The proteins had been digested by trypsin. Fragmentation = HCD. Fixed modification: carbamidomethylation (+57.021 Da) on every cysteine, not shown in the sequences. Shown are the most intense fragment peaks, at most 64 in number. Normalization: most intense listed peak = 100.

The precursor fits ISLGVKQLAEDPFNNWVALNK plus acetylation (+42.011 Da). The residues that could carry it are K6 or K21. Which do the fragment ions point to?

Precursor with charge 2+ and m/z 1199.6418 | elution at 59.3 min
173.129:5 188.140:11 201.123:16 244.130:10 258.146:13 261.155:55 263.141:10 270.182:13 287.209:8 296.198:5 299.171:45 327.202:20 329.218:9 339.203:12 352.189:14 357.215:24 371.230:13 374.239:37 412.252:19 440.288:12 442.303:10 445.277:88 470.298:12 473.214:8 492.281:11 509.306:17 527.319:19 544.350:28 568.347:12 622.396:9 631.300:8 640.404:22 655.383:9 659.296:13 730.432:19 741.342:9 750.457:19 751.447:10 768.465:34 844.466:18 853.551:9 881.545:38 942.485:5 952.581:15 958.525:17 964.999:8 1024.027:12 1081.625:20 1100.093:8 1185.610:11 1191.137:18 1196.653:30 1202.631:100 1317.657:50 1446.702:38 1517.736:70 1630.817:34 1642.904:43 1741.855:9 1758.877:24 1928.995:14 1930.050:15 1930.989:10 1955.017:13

Ion evidence (y4 at 445.277, y10 at 1202.631 and y13 at 1517.736) fits K6, not K21. K6 is the site: ISLGVK(+42.01)QLAEDPFNNWVALNK.

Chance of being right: 90%
Annotated peaks: y10 = 1202.631, y4 = 445.277, y13 = 1517.736, y2 = 261.155, y11 = 1317.657, internal-K(+42.01)Q = 299.171, y12 = 1446.702, b8 = 881.545, y3 = 374.239, y14 = 1630.817, b7 = 768.465, b11 = 1196.653, y5 = 544.350, y15 = 1758.877, y3-NH3 = 357.215, b6 = 640.404, internal-GVK(+42.01) = 327.202, b10 = 1081.625, y5-NH3 = 527.319, b7-H2O = 750.457, y6 = 730.432, internal-K(+42.01)QL = 412.252, prec-NH3(2+) = 1191.137, y7 = 844.466, b2 = 201.123, b9 = 952.581, y16 = 1928.995, internal-VK(+42.01) = 270.182, internal-SLG = 258.146, b4 = 371.230, internal-PFNNW = 659.296, b5 = 470.298, internal-LGVK(+42.01) = 440.288, y10-NH3 = 1185.610, a5 = 442.303, y2-NH3 = 244.130, y15-NH3 = 1741.855, a8 = 853.551, b6-H2O = 622.396, internal-PFNN = 473.214, y16(2+) = 964.999, a2 = 173.129, b3-H2O = 296.198